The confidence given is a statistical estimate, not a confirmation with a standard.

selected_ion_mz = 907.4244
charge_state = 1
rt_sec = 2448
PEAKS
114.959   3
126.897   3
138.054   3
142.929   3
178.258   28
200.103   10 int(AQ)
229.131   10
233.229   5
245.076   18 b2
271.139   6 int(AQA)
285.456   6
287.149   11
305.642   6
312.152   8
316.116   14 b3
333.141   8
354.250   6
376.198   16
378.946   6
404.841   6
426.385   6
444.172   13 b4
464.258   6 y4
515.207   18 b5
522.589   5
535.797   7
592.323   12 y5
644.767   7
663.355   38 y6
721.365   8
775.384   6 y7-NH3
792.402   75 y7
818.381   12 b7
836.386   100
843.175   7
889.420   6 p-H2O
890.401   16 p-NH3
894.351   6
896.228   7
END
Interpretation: DEAQAFRA
Confidence: firm
Modified residues: none
Calculated mass: 906.4195 Da
Mass error: -2.7 ppm
Share of listed intensity explained: 47%
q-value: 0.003
Observed mass: 906.417 Da
Residues whose order the peaks leave open: F6-R7

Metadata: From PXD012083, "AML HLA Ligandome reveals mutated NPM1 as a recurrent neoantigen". The biological source of the sample is Homo sapiens. The sample: clinical group: acute myeloid leukemia; extract: HLA-bound peptides (immunoprecipitation). Protease treatment was omitted before the peptides were measured. Fragmentation | HCD.